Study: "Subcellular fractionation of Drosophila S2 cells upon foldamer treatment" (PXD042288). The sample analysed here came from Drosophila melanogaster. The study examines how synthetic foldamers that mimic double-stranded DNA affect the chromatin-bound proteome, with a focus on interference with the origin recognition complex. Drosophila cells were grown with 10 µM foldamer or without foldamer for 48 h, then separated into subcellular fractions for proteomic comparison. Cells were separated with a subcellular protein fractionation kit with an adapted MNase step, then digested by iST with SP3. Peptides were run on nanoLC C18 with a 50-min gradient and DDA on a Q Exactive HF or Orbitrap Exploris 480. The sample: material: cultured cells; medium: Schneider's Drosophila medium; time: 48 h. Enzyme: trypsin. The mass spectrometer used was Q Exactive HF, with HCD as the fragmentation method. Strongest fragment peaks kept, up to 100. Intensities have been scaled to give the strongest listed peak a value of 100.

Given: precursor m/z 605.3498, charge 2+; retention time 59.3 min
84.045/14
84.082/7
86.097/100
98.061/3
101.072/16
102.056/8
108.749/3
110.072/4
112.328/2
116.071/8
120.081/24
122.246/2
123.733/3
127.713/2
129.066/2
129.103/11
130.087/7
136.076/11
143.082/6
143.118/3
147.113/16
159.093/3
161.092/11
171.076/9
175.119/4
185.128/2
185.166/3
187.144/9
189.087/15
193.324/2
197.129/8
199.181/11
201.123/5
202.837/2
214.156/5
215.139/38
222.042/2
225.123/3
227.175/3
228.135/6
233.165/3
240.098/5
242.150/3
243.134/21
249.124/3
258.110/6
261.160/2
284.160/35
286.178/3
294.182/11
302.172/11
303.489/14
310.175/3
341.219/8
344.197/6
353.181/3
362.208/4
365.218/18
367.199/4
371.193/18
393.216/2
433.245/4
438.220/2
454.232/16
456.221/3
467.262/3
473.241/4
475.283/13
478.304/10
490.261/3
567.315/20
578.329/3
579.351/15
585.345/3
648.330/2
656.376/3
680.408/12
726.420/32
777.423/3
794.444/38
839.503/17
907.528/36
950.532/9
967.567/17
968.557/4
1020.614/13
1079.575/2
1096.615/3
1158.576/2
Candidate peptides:
#1 LEQIFTIAFK (0.99)
Modifications: none
Mass error: +3.7 ppm
Share of listed intensity explained: 55%
Backbone bonds with an ion: 9 of 9
Protein match: Mevalonate kinase (Mvk, Q7K2V9)
Position in protein: 320-329
Species: Drosophila melanogaster
Fragment assignments: 84.05: immonium E-H2O; 84.08: immonium K-NH3; 86.10: immonium L/I; 101.07: immonium Q; 102.06: immonium E; 120.08: immonium F; 129.10: y1-H2O; 130.09: y1-NH3; 147.11: y1; 185.13: internal IA; 214.16: internal QI-CO; 215.14: a2; 225.12: b2-H2O; 233.17: internal IF-CO; 240.10: internal EQ-H2O; 242.15: internal QI; 243.13: b2; 249.12: internal FT; 258.11: internal EQ; 261.16: internal IF; 286.18: internal TIA; 294.18: y2; 344.20: internal IFT-H2O; 353.18: b3-H2O; 362.21: internal IFT; 365.22: y3; 371.19: b3; 433.25: internal FTIA; 475.28: y8-H2O^2+; 478.30: y4; 579.35: y5; 726.42: y6; 839.50: y7; 950.53: y8-NH3; 967.57: y8; 1079.58: y9-NH3; 1096.62: y9